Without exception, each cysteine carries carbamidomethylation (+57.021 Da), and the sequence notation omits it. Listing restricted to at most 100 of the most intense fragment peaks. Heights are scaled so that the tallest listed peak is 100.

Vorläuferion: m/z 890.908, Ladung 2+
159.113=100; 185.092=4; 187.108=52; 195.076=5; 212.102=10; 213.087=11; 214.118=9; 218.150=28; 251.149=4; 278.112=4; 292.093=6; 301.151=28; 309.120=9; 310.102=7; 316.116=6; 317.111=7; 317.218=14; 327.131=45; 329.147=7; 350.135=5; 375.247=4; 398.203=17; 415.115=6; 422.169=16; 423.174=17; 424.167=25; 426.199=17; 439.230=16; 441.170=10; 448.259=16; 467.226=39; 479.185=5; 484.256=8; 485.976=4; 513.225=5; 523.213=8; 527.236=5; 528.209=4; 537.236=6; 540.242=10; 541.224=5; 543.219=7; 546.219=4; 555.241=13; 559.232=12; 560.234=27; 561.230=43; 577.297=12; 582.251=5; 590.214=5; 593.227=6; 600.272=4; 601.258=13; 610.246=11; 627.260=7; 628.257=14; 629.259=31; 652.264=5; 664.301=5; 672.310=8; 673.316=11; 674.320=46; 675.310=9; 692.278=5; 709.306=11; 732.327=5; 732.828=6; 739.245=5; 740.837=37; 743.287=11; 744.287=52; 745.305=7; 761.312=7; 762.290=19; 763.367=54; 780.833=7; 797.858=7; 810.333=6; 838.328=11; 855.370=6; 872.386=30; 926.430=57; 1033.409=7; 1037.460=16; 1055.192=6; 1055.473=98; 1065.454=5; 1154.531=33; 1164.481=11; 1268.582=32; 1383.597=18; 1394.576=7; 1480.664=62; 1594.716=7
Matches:
1) SVNPDNVEYGEEMVAK [99%]
Modifications: none; Calculated monoisotopic mass: 1779.7985 Da; Intensity explained: 56%; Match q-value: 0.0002; Termini: one end was not made by the enzyme; Order taken from the database: S1-V2, G10-E11, A15-K16
Explained peaks:
159.11,a2
185.09,PD-CO internal
187.11,b2
212.10,NP internal
213.09,PD internal
214.12,VN internal
218.15,y2
301.15,b3
316.12,GEE internal
317.22,y3
327.13,NPD internal
329.15,DNV internal
350.14,EYG internal
398.20,b4
426.20,VNPD internal
441.17,NPDN internal
448.26,y4
513.23,b5
555.24,PDNVE internal
577.30,y5
610.25,b6-NH3
709.31,b7-NH3
732.33,y13-NH3²⁺
732.83,y13-NH3²⁺+i
740.84,y13²⁺
763.37,y7
797.86,y14²⁺
926.43,y8
1037.46,y9-H2O
1055.47,y9
1154.53,y10
1268.58,y11
1383.60,y12
1480.66,y13
1594.72,y14

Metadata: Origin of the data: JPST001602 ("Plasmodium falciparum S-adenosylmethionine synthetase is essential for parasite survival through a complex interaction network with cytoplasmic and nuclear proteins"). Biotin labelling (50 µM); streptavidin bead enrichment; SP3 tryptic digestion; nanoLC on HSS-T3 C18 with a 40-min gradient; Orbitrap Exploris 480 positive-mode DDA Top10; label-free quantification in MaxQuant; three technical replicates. The sample: organism: Plasmodium falciparum; strain: NF54; extract: streptavidin pull-down of biotinylated proteins; method: nanoLC-MS/MS Orbitrap Exploris 480 DDA positive mode. Protease for the digest: trypsin. Peptides were fragmented with HCD.